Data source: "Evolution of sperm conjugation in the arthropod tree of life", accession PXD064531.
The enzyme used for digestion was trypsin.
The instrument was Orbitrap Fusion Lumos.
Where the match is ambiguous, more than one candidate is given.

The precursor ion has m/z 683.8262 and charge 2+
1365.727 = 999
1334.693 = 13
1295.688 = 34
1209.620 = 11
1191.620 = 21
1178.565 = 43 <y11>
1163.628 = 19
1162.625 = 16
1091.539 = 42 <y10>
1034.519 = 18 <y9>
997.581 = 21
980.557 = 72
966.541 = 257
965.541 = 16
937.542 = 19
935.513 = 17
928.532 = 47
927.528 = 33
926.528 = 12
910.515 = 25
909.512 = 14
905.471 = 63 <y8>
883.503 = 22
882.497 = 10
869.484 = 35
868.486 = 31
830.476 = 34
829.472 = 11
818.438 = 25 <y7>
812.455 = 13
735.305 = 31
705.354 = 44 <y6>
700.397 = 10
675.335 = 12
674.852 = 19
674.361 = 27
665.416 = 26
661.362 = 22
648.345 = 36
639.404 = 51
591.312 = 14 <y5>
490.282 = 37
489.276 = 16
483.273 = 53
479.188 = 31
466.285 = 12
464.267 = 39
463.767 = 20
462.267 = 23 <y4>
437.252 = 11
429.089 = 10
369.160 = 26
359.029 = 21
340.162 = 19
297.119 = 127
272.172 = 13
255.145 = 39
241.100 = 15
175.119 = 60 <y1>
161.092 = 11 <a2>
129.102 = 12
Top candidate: TSSGESLNESTVR
Match confidence: 90%
Source protein: 2-oxoglutarate dehydrogenase, mitochondrial (g.20848, A0A1B6EUW2)
Order not shown by the fragments: T1-S2, S10-V12